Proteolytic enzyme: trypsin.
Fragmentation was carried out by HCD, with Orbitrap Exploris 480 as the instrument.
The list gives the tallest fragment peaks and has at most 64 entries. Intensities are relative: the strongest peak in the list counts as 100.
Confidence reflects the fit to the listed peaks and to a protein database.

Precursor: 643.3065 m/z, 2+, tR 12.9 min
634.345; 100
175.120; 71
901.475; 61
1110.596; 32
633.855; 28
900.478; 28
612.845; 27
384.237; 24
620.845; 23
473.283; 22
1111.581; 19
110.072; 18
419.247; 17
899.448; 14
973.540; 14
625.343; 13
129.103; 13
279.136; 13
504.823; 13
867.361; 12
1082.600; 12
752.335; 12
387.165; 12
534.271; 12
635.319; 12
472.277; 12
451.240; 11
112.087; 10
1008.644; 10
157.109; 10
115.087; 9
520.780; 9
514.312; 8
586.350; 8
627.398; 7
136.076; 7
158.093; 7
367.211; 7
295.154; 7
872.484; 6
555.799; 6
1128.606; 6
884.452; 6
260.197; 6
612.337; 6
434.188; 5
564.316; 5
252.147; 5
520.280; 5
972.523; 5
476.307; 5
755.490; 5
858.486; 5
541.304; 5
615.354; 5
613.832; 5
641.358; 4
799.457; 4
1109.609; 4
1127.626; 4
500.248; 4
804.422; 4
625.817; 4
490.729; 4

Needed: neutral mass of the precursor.
Result 1284.598 Da; calc: (m/z − 1.00728) × 2.

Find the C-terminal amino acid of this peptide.
Arginine, R.

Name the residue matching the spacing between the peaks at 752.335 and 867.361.
Gap: 115.026 | Match: aspartate (D) | Residue mass: 115.027

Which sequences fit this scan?
RDDLHDDLMR [0.99]

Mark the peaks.
175.120 y1; 110.072 imm H; 419.247 y3; 899.448 y7; 867.361 b7; 752.335 b6; 387.165 b3; 534.271 y4; 112.087 imm R-NH3; 157.109 y1-H2O; 158.093 y1-NH3; 434.188 b7 2+; 500.248 b4; 490.729 b8 2+
Further peaks fit a co-eluting peptide: IYGPVKLPGKGR [z=2] - 514.312 y5; 627.398 y6; 755.490 y7; 1008.644 y10